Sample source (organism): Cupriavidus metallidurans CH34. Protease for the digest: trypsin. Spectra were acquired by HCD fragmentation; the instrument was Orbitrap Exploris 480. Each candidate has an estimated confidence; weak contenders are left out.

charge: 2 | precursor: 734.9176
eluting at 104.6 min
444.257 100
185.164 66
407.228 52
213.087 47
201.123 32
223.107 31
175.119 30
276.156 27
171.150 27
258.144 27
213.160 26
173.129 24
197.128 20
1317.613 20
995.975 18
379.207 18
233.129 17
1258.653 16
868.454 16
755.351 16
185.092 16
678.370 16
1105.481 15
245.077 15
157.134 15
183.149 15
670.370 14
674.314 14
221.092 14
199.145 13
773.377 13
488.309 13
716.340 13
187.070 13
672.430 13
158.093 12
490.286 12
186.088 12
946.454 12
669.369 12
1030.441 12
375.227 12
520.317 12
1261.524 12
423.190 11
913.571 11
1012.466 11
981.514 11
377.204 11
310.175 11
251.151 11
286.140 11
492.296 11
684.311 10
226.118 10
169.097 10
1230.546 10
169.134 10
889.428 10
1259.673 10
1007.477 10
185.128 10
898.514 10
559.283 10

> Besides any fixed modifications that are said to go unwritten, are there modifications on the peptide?
No modification to report.

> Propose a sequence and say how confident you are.
IPDTEQIAILVEK [99%]

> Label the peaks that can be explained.
183.149 = a2 | 258.144 = y2-H2O | 276.156 = y2 | 375.227 = y3 | 488.309 = y4 | 669.369 = y12-H2O(2+) | 672.430 = y6 | 678.370 = y12(2+) | 684.311 = b6 | 868.454 = b8 | 913.571 = y8 | 981.514 = b9

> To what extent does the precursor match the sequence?
m/z calculated: 734.9165. Resulting error: +1.5 ppm.

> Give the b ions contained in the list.
b6, b8 and b9.